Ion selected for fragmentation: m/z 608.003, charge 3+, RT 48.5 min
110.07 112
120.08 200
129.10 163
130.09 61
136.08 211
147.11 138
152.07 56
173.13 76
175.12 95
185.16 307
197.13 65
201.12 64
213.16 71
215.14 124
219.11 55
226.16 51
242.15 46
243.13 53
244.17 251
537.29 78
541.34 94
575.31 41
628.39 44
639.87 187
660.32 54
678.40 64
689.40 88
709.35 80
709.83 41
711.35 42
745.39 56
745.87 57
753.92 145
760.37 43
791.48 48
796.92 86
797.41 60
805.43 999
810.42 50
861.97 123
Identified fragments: 175.12 y1 +R | 628.39 y5 | 639.87 y11²⁺ | 689.40 y12²⁺ +V | 753.92 y13²⁺ +E | 805.43 y14²⁺ +C | 537.29 y14³⁺ | 861.97 y15²⁺ +I | 213.16 b2 +VI | 796.92 y14-NH3²⁺ | 185.16 a2 | 197.13 internal IT-H2O | 215.14 internal IT | 110.07 Imm-H
Matches:
1. VICEVAHITLDRSPLR, 90%
Formula: C79H136N24O23S
Monoisotopic mass: 1820.9931 Da
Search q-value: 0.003
Observed mass: 1820.987 Da

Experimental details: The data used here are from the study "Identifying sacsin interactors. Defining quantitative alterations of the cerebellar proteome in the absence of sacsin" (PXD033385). Organisms in this study: Homo sapiens and Mus musculus. Recorded for this sample: strain: C57BL/6; material: cerebellum; genotype: wild type; extract: whole tissue lysate (8 M urea); method: Orbitrap Exploris 480. Digested with trypsin. Fragmentation used: HCD.